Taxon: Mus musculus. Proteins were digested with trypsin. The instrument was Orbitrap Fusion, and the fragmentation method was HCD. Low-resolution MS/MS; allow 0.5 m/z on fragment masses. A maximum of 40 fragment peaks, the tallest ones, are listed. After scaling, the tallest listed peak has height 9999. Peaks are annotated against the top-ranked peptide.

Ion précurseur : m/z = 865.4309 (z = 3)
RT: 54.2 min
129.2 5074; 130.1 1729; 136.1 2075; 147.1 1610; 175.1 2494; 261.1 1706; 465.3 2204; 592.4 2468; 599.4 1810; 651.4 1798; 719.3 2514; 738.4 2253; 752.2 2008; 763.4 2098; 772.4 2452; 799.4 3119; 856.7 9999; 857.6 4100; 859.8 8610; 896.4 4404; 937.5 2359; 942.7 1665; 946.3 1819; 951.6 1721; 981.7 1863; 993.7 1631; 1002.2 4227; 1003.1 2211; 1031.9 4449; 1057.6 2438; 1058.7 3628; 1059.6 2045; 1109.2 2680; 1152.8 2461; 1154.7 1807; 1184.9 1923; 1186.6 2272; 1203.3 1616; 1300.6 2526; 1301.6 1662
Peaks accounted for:
175.1  y1 +R
599.4  y5
1057.6  y9
1186.6  y10 +E
1300.6  y11 +N
951.6  y16(2+)
1002.2  y17(2+) +T
1058.7  y18(2+) +L
1184.9  y20(2+) +DH
592.4  b5
937.5  b8 +TMI
261.1  y2-NH3
942.7  y16-H2O(2+)
859.8  precursor-H2O(3+)
1301.6  y11 iso1
Suggested sequence: ILDHLTMIDNKNESELEAHLCR (prob. 90%)
Modified residues: none
Precursor neutral mass: 2593.271 Da
Order taken from the database: D3-H4, M7-I8, D9-K11, S14-E17, A18-C21